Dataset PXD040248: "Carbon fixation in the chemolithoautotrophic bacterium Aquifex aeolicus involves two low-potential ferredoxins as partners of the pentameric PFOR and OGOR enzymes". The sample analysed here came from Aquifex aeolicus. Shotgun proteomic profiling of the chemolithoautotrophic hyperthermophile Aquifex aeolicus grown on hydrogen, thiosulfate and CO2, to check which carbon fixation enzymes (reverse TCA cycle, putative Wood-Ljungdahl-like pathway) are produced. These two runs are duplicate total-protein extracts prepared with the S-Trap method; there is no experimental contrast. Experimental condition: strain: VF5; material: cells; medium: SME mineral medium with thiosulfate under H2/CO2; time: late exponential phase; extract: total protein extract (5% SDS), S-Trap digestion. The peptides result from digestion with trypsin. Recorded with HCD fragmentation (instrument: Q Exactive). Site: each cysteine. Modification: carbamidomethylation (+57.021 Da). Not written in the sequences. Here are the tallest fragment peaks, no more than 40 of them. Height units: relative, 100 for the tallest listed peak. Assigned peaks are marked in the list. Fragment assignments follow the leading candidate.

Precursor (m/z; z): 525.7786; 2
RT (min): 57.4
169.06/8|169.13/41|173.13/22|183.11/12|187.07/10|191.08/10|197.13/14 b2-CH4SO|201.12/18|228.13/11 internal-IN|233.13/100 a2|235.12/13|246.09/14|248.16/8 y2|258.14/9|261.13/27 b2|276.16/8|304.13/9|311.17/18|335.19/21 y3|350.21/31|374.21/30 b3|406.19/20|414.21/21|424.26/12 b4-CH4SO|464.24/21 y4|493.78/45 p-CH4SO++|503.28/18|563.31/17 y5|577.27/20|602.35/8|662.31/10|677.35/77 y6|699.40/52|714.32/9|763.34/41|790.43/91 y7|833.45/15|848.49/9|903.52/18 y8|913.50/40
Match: M(+15.99)LINVESTK
Confidence: very high
Monoisotopic mass: 1049.5427 Da
Backbone bonds with an ion: 7 of 8
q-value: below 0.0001
Protein: DUF302 domain-containing protein (aq_598, O66857)
Location: 4-12
Precursor neutral mass: 1049.543 Da
Residues whose order the peaks leave open: T8-K9